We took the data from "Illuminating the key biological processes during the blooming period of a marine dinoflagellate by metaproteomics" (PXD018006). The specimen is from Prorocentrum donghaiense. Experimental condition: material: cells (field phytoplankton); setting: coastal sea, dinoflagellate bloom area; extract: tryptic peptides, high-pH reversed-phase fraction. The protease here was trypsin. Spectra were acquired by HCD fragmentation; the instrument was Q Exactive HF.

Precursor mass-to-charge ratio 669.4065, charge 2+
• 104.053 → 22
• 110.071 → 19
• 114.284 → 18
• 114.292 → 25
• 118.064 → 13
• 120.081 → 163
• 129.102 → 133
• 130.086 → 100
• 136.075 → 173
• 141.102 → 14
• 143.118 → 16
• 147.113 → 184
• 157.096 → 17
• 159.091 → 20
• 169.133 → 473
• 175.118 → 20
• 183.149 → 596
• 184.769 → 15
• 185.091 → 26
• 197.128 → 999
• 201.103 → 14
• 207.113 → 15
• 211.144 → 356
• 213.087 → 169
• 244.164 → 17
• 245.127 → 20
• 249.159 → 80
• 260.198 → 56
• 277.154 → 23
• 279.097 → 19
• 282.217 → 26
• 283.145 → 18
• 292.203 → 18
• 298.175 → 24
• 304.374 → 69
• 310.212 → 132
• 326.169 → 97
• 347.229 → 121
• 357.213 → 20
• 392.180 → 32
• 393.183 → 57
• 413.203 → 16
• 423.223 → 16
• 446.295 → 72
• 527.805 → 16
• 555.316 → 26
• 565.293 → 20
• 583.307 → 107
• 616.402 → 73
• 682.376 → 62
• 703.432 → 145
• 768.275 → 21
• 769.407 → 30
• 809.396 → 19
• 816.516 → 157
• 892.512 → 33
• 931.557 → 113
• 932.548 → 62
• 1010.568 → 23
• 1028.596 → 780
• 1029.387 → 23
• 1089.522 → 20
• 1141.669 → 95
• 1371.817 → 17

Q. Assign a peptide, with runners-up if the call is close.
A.
1. VPLPDISGLVSLK: confident

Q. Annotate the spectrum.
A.
129.102: y1-H2O
130.086: y1-NH3
147.113: y1
169.133: a2
183.149: int(PL-CO)
185.091: int(PD-CO)
197.128: b2
211.144: int(PL)
213.087: int(PD)
260.198: y2
282.217: a3
292.203: b3-H2O
310.212: b3
326.169: int(LPD)
347.229: y3
357.213: int(SGLV)
413.203: int(PDIS)
423.223: int(PLPD)
446.295: y4
583.307: int(PDISGL)
616.402: y6
703.432: y7
816.516: y8
892.512: b9
1028.596: y10
1141.669: y11

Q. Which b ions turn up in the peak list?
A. b2, b3 and b9.

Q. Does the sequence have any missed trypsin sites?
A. No site was missed.

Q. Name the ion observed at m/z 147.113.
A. m/z 147.113 is y1: the last residue (K), charge 1+.

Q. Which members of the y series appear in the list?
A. y1, y2, y3, y4, y6, y7, y8, y10 and y11.